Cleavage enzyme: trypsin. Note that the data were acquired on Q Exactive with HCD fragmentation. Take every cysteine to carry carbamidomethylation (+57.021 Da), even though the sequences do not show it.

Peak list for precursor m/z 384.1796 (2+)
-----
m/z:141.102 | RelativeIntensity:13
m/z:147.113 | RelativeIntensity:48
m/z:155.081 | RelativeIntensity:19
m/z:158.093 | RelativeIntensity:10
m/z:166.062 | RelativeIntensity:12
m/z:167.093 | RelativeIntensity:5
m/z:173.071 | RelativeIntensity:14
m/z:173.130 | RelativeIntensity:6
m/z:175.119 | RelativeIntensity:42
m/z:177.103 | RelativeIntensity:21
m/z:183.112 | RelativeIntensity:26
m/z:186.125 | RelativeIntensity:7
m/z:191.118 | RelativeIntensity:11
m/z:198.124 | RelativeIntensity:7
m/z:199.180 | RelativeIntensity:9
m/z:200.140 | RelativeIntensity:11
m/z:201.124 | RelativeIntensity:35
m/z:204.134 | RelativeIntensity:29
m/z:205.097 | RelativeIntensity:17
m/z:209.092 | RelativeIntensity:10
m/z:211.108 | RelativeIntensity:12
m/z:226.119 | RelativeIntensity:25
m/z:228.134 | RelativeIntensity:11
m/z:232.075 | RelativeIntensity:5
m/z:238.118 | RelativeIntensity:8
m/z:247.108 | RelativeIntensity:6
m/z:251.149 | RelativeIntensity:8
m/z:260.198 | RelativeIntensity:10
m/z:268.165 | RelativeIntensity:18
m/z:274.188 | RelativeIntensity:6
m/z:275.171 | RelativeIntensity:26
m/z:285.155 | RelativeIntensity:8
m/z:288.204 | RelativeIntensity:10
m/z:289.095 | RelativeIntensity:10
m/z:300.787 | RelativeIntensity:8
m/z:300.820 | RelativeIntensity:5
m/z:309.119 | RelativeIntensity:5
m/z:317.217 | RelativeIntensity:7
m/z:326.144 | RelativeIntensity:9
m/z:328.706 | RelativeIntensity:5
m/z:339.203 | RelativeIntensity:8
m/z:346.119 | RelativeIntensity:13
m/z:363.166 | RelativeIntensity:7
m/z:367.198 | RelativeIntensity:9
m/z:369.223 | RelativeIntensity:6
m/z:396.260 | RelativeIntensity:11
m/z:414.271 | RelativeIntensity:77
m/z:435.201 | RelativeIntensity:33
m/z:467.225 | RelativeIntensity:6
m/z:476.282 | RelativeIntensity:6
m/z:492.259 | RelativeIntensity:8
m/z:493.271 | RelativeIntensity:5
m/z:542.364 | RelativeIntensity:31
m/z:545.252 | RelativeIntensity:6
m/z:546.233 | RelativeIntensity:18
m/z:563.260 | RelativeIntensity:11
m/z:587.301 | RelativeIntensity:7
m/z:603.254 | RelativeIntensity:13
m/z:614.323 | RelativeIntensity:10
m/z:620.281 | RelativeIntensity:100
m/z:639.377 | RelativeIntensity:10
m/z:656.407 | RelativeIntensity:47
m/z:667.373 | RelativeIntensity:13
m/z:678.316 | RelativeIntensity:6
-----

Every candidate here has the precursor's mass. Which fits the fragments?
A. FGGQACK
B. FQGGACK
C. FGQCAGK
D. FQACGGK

Selected: C, FGQCAGK.

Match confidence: 99%
Peak identities: 147.113 y1+, 177.103 a2+, 186.125 y2-H2O+, 204.134 y2+, 205.097 b2+, 275.171 y3+, 289.095 CAG internal, 346.119 GQC internal, 435.201 y4+, 546.233 y5-NH3+, 563.260 y5+, 603.254 y6-NH3+, 620.281 y6+